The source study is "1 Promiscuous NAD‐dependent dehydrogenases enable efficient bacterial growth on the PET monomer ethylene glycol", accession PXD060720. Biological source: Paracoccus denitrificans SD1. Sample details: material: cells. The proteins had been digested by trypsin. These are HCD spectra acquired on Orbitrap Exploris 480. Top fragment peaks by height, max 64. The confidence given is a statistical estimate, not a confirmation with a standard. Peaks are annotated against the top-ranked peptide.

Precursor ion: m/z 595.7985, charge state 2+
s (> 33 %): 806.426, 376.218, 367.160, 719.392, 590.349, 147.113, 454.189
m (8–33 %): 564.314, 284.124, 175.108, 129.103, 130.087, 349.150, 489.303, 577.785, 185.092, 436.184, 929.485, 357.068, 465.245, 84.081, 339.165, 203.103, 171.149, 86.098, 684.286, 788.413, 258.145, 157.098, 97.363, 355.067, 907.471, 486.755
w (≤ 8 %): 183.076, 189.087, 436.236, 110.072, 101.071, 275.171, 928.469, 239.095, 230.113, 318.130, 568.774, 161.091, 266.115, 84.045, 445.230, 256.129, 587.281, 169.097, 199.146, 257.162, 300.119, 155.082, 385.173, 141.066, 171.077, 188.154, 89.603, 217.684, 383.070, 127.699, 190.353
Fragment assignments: y7 806.426, y3 376.218, b4-H2O 367.160, y6 719.392, y5 590.349, y1 147.113, b5-H2O 454.189, b3 284.124, internal-TT-CO 175.108, y1-H2O 129.103, y1-NH3 130.087, y4 489.303, internal-TT-H2O 185.092, imm(K-NH3) 84.081, internal-TT 203.103, imm(L/I) 86.098, b7-H2O 684.286, y7-H2O 788.413, y2-NH3 258.145, y8 907.471, b2 183.076, internal-TS 189.087, imm(Q) 101.071, y2 275.171, internal-TQ 230.113, internal-TSE 318.130, internal-TS-CO 161.091, b3-H2O 266.115, a1 84.045, y8-H2O++ 445.230, a3 256.129, p-NH3++ 587.281, y2-H2O 257.162, internal-TSE-H2O 300.119, a2 155.082, b4 385.173, internal-TS-H2O 171.077
Proposed peptide: [Gln->pyro-Glu]-QATTSETITQK
Probability: 0.99
Other candidates: none close
Mods: cyclisation to pyroglutamate on the N-terminus
Elemental formula: C49H83N13O21
Error: -0.2 ppm
Bonds covered: 9 of 10
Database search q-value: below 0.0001
Source protein: DEAD-box ATP-dependent RNA helicase RhpA (DI616_04100, A0A533I9Z8)
Position in protein: 211-221
Measured neutral mass: 1189.582 Da
Order not shown by the fragments: Q1-A2